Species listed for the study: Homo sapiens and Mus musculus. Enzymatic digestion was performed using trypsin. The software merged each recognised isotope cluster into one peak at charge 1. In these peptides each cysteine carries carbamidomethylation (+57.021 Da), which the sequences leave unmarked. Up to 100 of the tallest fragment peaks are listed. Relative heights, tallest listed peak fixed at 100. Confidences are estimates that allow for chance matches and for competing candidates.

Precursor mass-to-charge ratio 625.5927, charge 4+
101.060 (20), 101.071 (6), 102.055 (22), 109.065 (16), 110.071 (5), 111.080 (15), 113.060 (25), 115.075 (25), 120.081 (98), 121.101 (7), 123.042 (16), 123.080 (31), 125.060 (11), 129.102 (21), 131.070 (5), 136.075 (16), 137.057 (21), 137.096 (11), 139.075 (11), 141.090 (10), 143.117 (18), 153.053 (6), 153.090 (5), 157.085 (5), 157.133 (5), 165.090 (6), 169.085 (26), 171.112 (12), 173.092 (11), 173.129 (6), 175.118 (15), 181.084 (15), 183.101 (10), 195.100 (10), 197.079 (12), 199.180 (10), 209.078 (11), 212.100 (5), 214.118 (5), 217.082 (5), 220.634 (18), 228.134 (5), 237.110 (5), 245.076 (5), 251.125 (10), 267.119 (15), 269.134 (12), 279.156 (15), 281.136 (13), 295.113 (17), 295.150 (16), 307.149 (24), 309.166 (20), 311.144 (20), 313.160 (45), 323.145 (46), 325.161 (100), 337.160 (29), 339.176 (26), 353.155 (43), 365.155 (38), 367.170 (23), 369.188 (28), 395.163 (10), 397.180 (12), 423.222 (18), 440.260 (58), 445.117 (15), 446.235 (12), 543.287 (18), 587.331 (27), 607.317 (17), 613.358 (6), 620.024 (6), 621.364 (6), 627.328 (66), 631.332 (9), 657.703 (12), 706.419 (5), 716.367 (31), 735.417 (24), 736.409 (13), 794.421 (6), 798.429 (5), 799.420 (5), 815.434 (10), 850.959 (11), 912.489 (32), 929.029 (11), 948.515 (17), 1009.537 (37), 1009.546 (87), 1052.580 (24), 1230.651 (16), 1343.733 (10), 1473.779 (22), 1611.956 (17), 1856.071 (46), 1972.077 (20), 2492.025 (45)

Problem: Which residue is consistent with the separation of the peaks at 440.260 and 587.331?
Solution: Observed difference: 147.071. Matching residue: phenylalanine (F). Residue mass: 147.068.

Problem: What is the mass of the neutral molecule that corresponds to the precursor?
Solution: 2498.342 Da = 4 × (m/z − 1.00728).

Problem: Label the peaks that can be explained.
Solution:
- imm E, 102.06
- imm H, 110.07
- imm F, 120.08
- y1, 175.12
- y4 2+, 220.63
- int NPNA, 397.18
- int PPVE, 423.22
- y4, 440.26
- int NALF, 446.24
- int PNALF, 543.29
- y5, 587.33
- b12-NH3 2+, 607.32
- b6, 621.36
- y6, 716.37
- b7, 735.42
- b15 2+, 794.42
- y7, 815.43
- y8, 912.49
- b9, 948.52
- y9, 1009.55
- b12, 1230.65
- b13, 1343.73
- b14-NH3, 1473.78

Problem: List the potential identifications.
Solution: VHLTGINVNPNALFPPVEFPAPR
Reliability: 99%
Other candidates: n/a

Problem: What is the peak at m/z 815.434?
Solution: Ion y7 is the peak at m/z 815.434: the last 7 residues (VEFPAPR), charge 1+.